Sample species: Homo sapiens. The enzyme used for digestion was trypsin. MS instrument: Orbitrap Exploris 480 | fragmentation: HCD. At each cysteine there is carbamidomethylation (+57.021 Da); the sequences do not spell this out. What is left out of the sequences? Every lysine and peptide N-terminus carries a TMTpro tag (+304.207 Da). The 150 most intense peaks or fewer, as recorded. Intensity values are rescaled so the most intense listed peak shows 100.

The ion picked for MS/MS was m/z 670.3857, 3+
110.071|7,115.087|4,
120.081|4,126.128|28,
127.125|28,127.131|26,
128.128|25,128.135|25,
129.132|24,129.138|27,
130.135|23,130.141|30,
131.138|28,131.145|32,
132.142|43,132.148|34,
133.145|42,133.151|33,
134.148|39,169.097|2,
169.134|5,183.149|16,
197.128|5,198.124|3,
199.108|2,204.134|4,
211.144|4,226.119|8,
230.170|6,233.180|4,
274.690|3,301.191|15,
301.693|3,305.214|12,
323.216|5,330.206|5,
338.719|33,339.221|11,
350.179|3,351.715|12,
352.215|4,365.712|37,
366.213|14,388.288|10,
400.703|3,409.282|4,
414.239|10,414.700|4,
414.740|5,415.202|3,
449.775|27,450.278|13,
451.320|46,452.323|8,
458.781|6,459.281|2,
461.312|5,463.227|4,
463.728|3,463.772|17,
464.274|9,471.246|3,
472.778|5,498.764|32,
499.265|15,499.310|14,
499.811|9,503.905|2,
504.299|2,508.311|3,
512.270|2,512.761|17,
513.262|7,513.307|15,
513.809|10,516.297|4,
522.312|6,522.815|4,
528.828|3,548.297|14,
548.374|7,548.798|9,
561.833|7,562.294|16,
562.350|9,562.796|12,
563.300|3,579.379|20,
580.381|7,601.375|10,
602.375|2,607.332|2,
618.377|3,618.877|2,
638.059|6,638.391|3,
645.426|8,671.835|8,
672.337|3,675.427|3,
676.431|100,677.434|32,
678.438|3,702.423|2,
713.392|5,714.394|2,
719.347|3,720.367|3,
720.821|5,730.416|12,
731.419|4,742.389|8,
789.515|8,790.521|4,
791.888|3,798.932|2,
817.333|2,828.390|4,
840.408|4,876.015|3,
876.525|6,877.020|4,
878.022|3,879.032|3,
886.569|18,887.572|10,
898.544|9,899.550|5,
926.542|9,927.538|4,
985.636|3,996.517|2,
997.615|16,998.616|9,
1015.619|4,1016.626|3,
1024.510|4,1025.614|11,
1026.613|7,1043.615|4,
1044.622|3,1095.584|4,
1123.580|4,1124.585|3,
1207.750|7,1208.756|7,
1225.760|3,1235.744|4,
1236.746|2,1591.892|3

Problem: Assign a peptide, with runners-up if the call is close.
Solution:
* RAS[+79.9663]EPVVPLPQK | confident

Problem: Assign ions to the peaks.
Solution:
reporter: 126.128
reporter: 127.125
reporter: 127.131
reporter: 128.128
reporter: 128.135
reporter: 129.132
reporter: 129.138
reporter: 130.135
reporter: 130.141
reporter: 131.138
reporter: 131.145
reporter: 132.142
reporter: 132.148
reporter: 133.145
reporter: 133.151
reporter: 134.148
PV-28 internal: 169.134
PL-28 internal: 183.149
PV internal: 197.128
PQ-28 internal: 198.124
PL internal: 211.144
PQ internal: 226.119
b3-98^2: 301.191
b3-98^2 iso1: 301.693
cleaved tag: 305.214
y3-17^2: 330.206
y3^2: 338.719
y3^2 iso1: 339.221
b3^2: 350.179
b4-98^2: 365.712
b4-98^2 iso1: 366.213
VVPL internal: 409.282
b5-98^2: 414.239
b4^2: 414.700
b5-98^2 iso1: 414.740
b4^2 iso1: 415.202
y1: 451.320
y1 iso1: 452.323
b1: 461.312
b5^2: 463.227
b5^2 iso1: 463.728
b6-98^2: 463.772
b6-98^2 iso1: 464.274
b6^2: 512.761
b6^2 iso1: 513.262
b7-98^2: 513.307
b7-98^2 iso1: 513.809
b8-98^2: 561.833
b7^2: 562.294
y2-17: 562.350
b7^2 iso1: 562.796
b7^2 iso2: 563.300
y2: 579.379
y2 iso1: 580.381
b3-98: 601.375
b3-98 iso1: 602.375
b9-98^2: 618.377
b9-98^2 iso1: 618.877
y3: 676.431
y3 iso1: 677.434
y3 iso2: 678.438
b4-98: 730.416
b4-98 iso1: 731.419
y4: 789.515
y4 iso1: 790.521
b4: 828.390
y5: 886.569
y5 iso1: 887.572
b6-98: 926.542
b6-98 iso1: 927.538
y6: 985.636
a6: 996.517
b6: 1024.510
b7-98: 1025.614
b7-98 iso1: 1026.613
a7: 1095.584
b7: 1123.580
b7 iso1: 1124.585
b9-98: 1235.744
b9-98 iso1: 1236.746

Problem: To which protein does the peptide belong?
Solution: Protein Shroom4 (SHROOM4, Q9ULL8), residues 297 to 308.

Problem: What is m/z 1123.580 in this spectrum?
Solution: The ion b7 accounts for m/z 1123.580: the first 7 residues (RASEPVV), charge 1+.